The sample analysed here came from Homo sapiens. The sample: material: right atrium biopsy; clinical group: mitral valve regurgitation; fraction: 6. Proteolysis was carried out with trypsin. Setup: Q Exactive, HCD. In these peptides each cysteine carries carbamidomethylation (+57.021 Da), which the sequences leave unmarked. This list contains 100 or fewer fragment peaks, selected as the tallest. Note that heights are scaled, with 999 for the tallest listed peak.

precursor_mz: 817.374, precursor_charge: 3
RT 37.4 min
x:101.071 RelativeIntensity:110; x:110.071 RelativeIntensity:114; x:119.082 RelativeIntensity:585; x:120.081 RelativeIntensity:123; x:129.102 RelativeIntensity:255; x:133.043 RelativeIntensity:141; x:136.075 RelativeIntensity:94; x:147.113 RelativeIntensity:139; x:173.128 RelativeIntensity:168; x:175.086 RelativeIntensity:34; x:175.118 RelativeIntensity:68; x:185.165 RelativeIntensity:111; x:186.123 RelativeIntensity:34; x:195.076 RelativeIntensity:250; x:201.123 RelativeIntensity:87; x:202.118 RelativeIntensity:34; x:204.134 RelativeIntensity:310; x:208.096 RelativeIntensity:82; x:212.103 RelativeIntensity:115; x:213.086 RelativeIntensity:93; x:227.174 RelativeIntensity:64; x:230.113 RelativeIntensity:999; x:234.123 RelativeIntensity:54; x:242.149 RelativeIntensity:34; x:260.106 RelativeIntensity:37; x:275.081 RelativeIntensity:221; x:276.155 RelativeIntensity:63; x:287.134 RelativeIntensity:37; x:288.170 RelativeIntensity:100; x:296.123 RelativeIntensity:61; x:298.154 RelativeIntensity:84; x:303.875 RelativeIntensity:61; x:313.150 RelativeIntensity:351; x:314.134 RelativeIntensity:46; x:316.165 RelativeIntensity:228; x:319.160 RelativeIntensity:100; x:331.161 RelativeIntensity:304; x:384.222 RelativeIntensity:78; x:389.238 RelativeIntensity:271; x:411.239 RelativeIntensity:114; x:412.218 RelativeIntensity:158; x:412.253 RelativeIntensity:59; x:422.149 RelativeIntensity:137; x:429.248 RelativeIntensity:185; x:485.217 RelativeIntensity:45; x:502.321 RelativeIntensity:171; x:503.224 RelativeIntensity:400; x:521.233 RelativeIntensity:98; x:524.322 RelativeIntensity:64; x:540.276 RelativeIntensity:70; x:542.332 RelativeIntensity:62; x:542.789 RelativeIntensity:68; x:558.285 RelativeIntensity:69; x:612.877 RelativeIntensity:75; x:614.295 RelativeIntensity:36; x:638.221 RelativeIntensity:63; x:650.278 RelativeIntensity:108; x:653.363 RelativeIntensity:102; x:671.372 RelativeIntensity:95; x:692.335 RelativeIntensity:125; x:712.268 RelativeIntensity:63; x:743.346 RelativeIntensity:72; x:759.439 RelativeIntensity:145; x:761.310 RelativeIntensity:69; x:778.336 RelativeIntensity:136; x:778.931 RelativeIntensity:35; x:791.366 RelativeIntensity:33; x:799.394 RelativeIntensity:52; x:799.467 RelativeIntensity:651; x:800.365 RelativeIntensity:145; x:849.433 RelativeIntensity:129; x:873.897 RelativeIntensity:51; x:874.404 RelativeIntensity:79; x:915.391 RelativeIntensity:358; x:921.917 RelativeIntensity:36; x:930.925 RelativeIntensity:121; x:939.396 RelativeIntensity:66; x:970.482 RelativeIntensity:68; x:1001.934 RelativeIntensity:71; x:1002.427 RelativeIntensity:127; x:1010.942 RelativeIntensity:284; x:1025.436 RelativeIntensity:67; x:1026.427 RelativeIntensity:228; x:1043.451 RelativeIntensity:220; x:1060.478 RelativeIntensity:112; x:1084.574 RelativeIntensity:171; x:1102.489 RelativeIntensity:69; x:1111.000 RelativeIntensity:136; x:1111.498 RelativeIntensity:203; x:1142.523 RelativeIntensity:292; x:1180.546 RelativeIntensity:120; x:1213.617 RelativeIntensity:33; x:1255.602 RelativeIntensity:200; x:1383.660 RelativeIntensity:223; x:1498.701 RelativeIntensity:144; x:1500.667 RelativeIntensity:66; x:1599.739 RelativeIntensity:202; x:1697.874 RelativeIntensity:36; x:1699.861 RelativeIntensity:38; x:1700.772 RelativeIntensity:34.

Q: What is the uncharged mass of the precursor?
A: 2449.100 Da, which is the difference m/z − 1.00728 multiplied by 3.

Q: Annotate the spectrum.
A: 147.113 [y1 +K] | 204.134 [y2 +G] | 319.160 [y3 +D] | 521.233 [y4 +W(+15.99)] | 650.278 [y5 +E] | 778.336 [y6 +Q] | 915.391 [y7 +H] | 1043.451 [y8 +Q] | 1142.523 [y9 +V] | 1255.602 [y10 +L] | 1383.660 [y12 +GA] | 692.335 [y12 2+] | 1498.701 [y13 +D] | 1599.739 [y14 +T] | 800.365 [y14 2+] | 873.897 [y15 2+ +F] | 930.925 [y16 2+ +N] | 1010.942 [y17 2+ +C] | 1060.478 [y18 2+ +V] | 1111.000 [y19 2+ +T] | 230.113 [b2 +TQ] | 331.161 [b3 +T] | 129.102 [y1-H2O] | 186.123 [y2-H2O] | 503.224 [y4-H2O] | 761.310 [y6-NH3] | 1025.436 [y8-H2O] | 1026.427 [y8-NH3] | 791.366 [y14-H2O 2+] | 921.917 [y16-H2O 2+] | 1001.934 [y17-H2O 2+] | 1002.427 [y17-NH3 2+] | 1102.489 [y19-NH3 2+] | 212.103 [b2-H2O] | 213.086 [b2-NH3] | 313.150 [b3-H2O] | 314.134 [b3-NH3] | 412.218 [b4-H2O] | 202.118 [a2] | 173.128 [internal TV-CO] | 201.123 [internal TV] | 242.149 [internal GAL] | 260.106 [internal VC] | 275.081 [internal CN] | 412.253 [internal ALVQ] | 422.149 [internal CNF] | 101.071 [imm. Q] | 110.071 [imm. H] | 120.081 [imm. F] | 133.043 [imm. C(cam)] | 874.404 [y15 2+ 13C] | 1111.498 [y19 2+ 13C]

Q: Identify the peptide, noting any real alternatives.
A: TQTVCNFTDGALVQHQEW(+15.99)DGK
Confidence: 90%

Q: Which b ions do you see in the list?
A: b2 and b3.